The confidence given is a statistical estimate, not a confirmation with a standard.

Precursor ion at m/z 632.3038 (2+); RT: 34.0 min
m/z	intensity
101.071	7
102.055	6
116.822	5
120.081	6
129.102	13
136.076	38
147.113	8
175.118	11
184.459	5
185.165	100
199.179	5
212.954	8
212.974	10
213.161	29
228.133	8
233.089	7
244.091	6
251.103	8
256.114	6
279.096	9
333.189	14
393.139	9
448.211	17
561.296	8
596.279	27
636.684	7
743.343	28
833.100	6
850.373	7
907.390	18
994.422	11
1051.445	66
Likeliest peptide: VIGSGC[+71.0371]N[+0.9840]LDSAR, very high, 99%
Modifications: propionamide on C6 and deamidation on N7; Molecular formula: C50H86N16O20S; Calculated mass: 1262.5925 Da; Precursor mass error: +0.4 ppm; Matched intensity: 55%; Bond coverage: 8 of 11; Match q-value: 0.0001; Neutral mass: 1262.593 Da
Interpreted peaks:
- y1, 175.118
- a2, 185.165
- b2, 213.161
- y3, 333.189
- y4, 448.211
- y5, 561.296
- y7, 850.373
- y8, 907.390
- y9, 994.422
- y10, 1051.445

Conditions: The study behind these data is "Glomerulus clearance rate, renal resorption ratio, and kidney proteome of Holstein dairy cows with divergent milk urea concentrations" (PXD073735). Sample organism: Bos taurus. Sample details: strain: German Holstein; material: kidney cortex and medulla; medium: total mixed ration, 15% crude protein. enzyme=trypsin. Measurements were performed with Q Exactive HF as the instrument.